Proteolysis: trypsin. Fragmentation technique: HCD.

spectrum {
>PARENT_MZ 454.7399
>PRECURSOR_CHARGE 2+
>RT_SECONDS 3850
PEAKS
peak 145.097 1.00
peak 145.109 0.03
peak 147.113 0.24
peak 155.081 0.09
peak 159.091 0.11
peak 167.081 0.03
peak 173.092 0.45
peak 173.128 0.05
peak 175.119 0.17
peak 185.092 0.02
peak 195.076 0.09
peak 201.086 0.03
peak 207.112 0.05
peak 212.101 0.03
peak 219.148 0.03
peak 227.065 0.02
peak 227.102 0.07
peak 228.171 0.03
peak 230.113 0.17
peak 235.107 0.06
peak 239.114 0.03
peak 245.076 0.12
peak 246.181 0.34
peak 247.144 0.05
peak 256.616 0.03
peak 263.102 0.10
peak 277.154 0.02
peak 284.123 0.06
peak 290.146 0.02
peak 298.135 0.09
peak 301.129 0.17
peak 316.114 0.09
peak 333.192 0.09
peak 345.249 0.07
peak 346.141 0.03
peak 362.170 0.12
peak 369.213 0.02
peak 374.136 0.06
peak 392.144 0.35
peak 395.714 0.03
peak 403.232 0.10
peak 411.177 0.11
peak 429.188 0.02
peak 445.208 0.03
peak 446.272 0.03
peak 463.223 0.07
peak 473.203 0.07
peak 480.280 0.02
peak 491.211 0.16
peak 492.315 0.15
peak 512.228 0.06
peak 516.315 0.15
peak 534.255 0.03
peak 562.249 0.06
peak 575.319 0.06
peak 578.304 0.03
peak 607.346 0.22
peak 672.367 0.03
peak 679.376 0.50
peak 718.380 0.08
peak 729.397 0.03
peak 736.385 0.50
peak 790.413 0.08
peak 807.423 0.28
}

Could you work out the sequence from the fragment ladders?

Precursor neutral mass is 907.465 Da (m/z 454.7399, charge state 2+).

With water plus a proton (19.018) as the starting point, the y ladder from the C-terminus reads:
y1 147.113: +128.095 = K
y2 246.181: +99.068 = V
y3 345.249: +99.068 = V
y4 492.315: +147.066 = F
y5 607.346: +115.031 = D
y6 736.385: +129.039 = E
y7 807.423: +71.038 = A
MH+ minus the last y ion: 101.05 = T

The peptide TAEDFVVK is the match, with a theoretical mass of 907.465 Da.

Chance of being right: 99%
Peak identities: 147.113 y1, 246.181 y2, 345.249 y3, 492.315 y4, 607.346 y5, 736.385 y6, 807.423 y7, 173.092 b2, 228.171 y2-H2O, 718.380 y6-H2O, 155.081 b2-H2O, 284.123 b3-H2O, 145.097 a2, 201.086 internal-AE, 219.148 internal-FV-CO, 227.065 internal-ED-H2O, 235.107 internal-DF-CO, 245.076 internal-ED, 247.144 internal-FV, 263.102 internal-DF, 316.114 internal-AED, 362.170 internal-DFV, 374.136 internal-EDF-H2O, 392.144 internal-EDF, 491.211 internal-EDFV